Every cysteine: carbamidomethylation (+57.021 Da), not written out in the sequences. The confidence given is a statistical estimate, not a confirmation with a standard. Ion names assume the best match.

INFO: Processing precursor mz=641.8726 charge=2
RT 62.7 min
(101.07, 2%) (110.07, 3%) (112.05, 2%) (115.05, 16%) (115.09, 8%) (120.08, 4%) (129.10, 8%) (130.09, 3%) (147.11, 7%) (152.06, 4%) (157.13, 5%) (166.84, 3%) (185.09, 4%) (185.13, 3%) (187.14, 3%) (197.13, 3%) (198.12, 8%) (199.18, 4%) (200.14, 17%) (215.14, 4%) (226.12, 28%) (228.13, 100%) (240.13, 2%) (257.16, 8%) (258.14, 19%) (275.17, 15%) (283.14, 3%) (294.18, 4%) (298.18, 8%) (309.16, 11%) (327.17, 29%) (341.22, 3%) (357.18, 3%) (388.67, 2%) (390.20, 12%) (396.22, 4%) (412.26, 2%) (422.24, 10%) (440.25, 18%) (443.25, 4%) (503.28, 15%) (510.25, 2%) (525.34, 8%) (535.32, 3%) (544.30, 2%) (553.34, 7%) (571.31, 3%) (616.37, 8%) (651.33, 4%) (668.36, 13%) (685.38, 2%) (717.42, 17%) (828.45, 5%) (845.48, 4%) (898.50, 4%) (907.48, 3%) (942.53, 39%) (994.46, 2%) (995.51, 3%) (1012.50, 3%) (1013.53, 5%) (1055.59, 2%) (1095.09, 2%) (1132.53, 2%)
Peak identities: y1 +K at 147.11 | y2 +Q at 275.17 | y3 +D at 390.20 | y4 +L at 503.28 | y5 +L at 616.37 | y6 +T at 717.42 | y7 +Q at 845.48 | y8 +P at 942.53 | b1 +[+43.0058]-A at 115.05 | b2 +L at 228.13 | b3 +L at 341.22 | y1-H2O at 129.10 | y1-NH3 at 130.09 | y2-H2O at 257.16 | y2-NH3 at 258.14 | y7-NH3 at 828.45 | a2 at 200.14 | internal TL-CO at 187.14 | internal TL-H2O at 197.13 | internal PQ-CO at 198.12 | internal TL at 215.14 | internal PQ at 226.12 | internal PQT-H2O at 309.16 | internal PQT at 327.17 | internal LDQ at 357.18 | internal LPQT at 440.25 | internal TLLD at 443.25 | internal PQTLL at 553.34 | internal PQTLLD at 668.36 | Imm-Q at 101.07
Ranking:
1. [+43.0058]-ALLPQTLLDQK: 0.99
Mass error: +1.1 ppm
Share of listed intensity explained: 77%
Backbone bonds with an ion: 10 of 10
Neutral mass: 1281.731 Da
Order not shown by the fragments: none

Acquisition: The sample was obtained from Homo sapiens. Ion dissociation was performed by HCD.